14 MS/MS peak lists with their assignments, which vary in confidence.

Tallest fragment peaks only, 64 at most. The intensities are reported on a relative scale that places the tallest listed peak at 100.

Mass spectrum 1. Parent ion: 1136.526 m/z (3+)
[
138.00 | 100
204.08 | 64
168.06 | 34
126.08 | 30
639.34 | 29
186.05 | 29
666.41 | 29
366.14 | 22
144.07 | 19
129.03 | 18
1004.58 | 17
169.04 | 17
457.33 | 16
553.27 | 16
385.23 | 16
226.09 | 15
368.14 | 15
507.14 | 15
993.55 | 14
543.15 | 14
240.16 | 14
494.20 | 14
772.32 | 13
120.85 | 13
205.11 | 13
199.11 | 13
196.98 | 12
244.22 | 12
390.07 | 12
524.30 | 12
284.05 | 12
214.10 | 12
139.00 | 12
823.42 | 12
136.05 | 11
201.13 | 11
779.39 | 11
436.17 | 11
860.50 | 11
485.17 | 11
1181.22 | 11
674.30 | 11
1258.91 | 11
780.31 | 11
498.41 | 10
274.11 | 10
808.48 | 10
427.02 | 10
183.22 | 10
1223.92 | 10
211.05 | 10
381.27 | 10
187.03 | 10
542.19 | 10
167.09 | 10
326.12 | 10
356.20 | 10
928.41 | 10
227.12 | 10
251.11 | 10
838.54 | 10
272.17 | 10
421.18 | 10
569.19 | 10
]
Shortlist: no confident match

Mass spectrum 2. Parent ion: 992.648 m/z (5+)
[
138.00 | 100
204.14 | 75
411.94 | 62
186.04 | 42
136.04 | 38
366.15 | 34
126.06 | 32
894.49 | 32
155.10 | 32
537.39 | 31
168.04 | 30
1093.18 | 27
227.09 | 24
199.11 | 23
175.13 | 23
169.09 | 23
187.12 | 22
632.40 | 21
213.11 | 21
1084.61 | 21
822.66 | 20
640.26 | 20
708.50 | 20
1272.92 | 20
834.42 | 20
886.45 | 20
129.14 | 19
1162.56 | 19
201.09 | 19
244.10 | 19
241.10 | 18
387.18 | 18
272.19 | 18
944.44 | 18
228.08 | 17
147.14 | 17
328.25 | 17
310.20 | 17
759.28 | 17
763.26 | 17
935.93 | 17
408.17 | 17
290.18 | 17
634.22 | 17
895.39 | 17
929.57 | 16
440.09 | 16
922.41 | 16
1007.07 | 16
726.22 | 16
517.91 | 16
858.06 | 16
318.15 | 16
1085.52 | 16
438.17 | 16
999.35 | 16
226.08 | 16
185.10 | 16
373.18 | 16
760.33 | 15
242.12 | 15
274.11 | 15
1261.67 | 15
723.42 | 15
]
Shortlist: none found

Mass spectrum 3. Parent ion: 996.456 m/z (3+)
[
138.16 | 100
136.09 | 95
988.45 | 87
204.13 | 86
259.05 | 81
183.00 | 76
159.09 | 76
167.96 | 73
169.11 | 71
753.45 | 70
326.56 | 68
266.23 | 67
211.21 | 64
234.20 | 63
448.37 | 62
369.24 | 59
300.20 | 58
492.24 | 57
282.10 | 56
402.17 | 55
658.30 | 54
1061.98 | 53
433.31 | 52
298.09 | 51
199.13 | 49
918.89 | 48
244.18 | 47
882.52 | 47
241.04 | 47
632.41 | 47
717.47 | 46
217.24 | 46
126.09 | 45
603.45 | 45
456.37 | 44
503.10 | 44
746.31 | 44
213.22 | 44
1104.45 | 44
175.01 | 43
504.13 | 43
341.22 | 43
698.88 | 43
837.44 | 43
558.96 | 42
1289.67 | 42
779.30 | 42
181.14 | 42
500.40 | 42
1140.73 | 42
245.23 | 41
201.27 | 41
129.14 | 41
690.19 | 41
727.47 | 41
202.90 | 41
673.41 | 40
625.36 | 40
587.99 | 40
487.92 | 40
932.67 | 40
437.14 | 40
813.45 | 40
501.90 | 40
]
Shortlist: no confident match

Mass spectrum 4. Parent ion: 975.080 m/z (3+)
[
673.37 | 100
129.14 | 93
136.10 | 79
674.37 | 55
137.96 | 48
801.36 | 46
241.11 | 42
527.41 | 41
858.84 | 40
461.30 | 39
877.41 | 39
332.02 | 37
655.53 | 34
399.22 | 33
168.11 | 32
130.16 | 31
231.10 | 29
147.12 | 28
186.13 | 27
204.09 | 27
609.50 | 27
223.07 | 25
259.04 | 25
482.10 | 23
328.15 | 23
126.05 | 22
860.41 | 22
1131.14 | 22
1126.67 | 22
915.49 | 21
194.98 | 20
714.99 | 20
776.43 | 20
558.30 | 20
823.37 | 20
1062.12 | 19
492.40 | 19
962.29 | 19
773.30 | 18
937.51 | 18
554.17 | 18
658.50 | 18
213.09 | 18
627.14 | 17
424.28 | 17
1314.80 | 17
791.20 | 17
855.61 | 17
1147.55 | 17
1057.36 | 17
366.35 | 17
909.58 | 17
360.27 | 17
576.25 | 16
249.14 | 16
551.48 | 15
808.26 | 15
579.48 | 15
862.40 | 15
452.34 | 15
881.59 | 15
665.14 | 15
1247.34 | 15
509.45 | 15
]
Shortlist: no peptide assigned

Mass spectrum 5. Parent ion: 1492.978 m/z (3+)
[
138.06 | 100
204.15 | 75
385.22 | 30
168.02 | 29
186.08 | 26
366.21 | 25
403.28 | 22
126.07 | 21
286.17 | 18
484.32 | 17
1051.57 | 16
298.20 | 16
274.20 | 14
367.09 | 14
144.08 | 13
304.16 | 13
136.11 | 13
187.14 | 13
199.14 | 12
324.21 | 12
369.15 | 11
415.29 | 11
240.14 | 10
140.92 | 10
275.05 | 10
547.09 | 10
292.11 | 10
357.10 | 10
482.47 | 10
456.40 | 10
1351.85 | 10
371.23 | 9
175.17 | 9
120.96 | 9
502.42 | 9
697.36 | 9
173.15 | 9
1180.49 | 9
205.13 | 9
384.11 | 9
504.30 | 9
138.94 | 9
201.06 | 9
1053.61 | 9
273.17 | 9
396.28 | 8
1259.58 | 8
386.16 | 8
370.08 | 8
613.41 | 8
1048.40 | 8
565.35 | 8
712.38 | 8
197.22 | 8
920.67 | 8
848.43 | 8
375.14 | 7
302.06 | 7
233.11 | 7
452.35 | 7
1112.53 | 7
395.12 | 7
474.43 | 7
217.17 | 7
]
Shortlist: none found

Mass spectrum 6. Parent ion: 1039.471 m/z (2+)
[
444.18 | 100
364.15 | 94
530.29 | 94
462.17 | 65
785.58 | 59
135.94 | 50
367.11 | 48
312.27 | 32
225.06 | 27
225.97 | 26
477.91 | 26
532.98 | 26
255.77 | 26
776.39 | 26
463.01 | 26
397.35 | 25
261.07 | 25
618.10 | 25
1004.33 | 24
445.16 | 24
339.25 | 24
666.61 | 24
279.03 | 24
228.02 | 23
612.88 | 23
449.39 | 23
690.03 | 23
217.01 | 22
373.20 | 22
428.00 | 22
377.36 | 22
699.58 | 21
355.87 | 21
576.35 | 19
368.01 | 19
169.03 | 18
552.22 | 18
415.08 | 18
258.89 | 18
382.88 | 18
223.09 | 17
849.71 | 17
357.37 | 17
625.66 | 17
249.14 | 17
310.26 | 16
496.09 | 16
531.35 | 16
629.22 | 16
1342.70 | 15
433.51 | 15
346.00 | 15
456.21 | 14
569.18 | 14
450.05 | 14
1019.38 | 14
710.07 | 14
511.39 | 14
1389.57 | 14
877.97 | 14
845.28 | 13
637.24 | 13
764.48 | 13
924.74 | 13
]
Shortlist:
* CLESPVYLNCGYIC[Carbamidomethyl]C[Carbamidomethyl]LK[Acetyl] via the M+1 peak [confident]
Calculated mass: 2075.9189 Da
Cleavages seen: 7 of 16
Organism: Mus musculus
Order not shown by the fragments: C1-L2, S4-P5, Y7-N9, C10-Y12, I13-C14, C15-K17
Peak assignments: 135.94 [Imm-Y], 217.01 [b2], 346.00 [b3], 415.08 [b4-18], 444.18 [y3-18], 445.16 [y3-18 iso1], 462.17 [y3], 463.01 [y3 iso1], 530.29 [b5], 531.35 [b5 iso1], 629.22 [b6], 764.48 [a7], 1019.38 [b9], 1342.70 [b12]

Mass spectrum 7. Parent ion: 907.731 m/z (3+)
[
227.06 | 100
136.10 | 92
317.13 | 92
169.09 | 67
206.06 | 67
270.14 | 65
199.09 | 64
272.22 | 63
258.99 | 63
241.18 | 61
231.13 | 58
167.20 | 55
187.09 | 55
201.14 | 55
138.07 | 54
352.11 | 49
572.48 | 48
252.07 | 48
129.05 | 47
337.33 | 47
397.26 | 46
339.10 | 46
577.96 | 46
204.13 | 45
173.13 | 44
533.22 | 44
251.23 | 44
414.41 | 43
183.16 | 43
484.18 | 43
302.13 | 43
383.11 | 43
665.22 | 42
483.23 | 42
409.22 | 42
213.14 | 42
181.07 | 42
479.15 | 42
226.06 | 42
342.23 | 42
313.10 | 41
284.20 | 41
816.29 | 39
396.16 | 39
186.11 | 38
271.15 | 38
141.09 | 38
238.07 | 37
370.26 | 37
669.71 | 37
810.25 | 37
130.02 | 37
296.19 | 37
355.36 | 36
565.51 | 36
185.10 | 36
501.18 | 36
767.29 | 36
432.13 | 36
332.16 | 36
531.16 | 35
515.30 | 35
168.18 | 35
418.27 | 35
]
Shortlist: no confident match

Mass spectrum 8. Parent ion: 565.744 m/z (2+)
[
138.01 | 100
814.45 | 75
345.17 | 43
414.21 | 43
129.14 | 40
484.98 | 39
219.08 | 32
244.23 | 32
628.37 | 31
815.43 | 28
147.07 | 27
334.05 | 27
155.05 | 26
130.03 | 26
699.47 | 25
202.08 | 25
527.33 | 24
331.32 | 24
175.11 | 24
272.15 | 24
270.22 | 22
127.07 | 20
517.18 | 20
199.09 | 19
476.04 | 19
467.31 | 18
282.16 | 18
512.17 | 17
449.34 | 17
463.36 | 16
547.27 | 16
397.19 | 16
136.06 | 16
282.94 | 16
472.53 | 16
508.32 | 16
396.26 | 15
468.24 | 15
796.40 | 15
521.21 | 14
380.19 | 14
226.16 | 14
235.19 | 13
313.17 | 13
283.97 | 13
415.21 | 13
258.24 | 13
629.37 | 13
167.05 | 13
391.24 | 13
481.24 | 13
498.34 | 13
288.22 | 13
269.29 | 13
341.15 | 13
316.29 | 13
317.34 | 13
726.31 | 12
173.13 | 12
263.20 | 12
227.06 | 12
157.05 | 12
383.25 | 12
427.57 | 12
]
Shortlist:
* AM[Oxidation]DATLS[Phospho]PTK [confident]
Calculated mass: 1129.4726 Da
Cleavages seen: 6 of 9
Organism: Mus musculus
Order not shown by the fragments: A1-M2, T5-L6, P8-T9
Peak assignments: 129.14 [y1-18], 147.07 [y1], 219.08 [b2], 334.05 [b3], 345.17 [y3], 414.21 [y4-98], 415.21 [y4-98 iso1], 512.17 [y4], 527.33 [y5-98], 628.37 [y6-98], 629.37 [y6-98 iso1], 699.47 [y7-98], 726.31 [y6], 814.45 [y8-98], 815.43 [y8-98 iso1]

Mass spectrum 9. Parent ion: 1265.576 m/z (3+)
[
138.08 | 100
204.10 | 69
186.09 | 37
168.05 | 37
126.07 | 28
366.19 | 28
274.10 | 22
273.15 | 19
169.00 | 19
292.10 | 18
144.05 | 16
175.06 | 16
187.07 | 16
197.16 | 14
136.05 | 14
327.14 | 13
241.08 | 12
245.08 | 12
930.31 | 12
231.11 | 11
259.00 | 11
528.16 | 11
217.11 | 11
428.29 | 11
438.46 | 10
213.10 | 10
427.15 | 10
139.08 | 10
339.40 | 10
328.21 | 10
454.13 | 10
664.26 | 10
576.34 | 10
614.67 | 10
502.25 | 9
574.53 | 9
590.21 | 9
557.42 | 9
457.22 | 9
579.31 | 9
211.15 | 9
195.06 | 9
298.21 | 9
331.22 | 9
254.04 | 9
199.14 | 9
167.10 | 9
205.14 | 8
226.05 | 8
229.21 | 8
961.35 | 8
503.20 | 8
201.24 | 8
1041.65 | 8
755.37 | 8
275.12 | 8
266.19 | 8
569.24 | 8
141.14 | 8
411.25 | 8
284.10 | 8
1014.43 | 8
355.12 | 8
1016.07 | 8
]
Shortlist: no reliable match

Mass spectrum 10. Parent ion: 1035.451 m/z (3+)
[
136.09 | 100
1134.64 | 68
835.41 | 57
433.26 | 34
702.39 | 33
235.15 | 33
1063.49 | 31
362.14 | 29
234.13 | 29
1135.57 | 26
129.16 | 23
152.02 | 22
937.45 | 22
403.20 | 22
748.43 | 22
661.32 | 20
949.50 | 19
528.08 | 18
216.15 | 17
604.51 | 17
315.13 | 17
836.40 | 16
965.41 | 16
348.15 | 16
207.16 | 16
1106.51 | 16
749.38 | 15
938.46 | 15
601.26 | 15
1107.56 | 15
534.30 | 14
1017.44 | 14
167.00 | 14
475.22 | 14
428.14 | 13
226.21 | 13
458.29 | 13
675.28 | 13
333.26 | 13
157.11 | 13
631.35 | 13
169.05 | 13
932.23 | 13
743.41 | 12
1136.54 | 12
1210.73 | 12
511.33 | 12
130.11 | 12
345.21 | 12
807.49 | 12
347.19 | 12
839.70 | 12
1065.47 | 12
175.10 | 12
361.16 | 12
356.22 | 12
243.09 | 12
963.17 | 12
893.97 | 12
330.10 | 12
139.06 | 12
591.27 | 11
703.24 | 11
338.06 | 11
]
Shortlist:
* [Gln->pyro-Glu]-QSYAPAPHPMAPPS[Phospho]PSTNSSSNSSGEQLSK [tentative]
* [Gln->pyro-Glu]-QSYAPAPHPMAPPSPS[Phospho]TNSSSNSSGEQLSK [doubtful]
* [Gln->pyro-Glu]-QSYAPAPHPMAPPSPST[Phospho]NSSSNSSGEQLSK [doubtful]
* [Gln->pyro-Glu]-QSYAPAPHPMAPPSPSTNS[Phospho]SSNSSGEQLSK [doubtful]
Localization is not certain.
Organism: Mus musculus
Peak assignments (best match): 129.16 [y1-18], 136.09 [Imm-Y], 216.15 [y2-18], 234.13 [y2], 347.19 [y3], 362.14 [b3], 433.26 [b4], 458.29 [y4-17], 475.22 [y4 or y9^2+], 601.26 [b6], 661.32 [y6], 748.43 [y7], 835.41 [y8 or b8], 937.45 [y18^2+], 949.50 [y9], 1063.49 [b10], 1106.51 [y11-17 or a11], 1134.64 [b11], 1210.73 [y12]

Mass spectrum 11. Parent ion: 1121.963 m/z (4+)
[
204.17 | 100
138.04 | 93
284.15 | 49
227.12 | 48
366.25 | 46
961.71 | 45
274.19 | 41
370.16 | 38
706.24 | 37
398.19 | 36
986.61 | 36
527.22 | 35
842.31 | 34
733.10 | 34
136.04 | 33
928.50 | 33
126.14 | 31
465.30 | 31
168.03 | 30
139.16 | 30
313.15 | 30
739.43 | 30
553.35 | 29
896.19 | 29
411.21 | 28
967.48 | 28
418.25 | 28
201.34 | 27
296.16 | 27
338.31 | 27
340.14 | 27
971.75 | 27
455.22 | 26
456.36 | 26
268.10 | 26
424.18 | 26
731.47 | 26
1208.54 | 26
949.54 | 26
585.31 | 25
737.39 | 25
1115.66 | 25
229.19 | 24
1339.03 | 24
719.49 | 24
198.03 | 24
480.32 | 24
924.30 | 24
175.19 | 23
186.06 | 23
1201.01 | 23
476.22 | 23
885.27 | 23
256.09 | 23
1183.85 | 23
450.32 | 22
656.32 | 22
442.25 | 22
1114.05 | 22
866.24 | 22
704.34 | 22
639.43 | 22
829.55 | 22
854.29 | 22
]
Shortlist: none found

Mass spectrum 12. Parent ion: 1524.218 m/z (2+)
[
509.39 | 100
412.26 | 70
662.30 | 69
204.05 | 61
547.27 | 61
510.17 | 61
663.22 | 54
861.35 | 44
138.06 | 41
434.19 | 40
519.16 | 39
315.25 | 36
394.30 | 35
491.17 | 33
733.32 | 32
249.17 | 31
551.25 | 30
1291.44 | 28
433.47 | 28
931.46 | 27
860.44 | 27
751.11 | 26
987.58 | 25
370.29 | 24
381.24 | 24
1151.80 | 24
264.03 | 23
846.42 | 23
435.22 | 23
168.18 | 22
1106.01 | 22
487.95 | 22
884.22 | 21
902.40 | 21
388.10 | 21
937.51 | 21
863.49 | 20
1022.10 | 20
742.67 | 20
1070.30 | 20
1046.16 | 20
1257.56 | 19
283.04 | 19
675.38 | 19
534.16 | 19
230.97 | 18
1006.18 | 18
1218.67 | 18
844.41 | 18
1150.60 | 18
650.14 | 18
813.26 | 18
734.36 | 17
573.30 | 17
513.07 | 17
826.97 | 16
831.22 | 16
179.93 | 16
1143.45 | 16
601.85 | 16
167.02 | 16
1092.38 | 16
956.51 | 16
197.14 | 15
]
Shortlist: unknown

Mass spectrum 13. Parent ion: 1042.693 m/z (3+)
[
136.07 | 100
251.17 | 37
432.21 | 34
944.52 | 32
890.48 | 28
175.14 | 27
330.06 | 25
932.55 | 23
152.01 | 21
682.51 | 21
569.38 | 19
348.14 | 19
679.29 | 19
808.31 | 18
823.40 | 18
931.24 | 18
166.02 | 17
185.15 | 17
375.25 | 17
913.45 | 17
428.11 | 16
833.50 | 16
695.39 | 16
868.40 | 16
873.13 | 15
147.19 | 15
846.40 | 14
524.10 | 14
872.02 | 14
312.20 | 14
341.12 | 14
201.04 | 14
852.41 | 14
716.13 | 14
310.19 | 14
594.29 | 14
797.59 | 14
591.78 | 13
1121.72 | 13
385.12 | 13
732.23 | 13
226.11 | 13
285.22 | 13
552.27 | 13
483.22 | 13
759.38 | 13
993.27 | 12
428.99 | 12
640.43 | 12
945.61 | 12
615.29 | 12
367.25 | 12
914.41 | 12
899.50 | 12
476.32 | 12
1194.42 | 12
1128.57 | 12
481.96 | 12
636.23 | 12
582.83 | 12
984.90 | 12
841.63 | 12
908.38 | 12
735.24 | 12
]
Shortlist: unidentified

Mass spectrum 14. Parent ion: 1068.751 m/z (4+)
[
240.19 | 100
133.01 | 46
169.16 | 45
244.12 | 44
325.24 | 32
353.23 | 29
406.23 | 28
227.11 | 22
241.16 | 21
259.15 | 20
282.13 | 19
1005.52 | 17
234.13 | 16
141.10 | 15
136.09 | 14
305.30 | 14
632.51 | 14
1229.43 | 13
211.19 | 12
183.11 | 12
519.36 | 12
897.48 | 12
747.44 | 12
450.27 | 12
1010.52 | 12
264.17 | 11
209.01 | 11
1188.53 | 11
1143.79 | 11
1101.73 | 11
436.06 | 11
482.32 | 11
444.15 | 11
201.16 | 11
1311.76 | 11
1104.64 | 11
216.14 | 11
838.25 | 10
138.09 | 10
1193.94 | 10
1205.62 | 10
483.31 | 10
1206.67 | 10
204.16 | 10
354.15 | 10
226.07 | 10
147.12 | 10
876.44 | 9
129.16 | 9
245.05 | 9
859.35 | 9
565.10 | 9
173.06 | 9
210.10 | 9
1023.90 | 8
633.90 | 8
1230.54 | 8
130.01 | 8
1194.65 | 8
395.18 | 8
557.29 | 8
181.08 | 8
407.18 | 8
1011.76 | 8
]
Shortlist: no confident match

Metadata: Species: Mus musculus. Measured on Orbitrap Fusion Lumos. Low-resolution MS/MS; allow 0.5 m/z on fragment masses.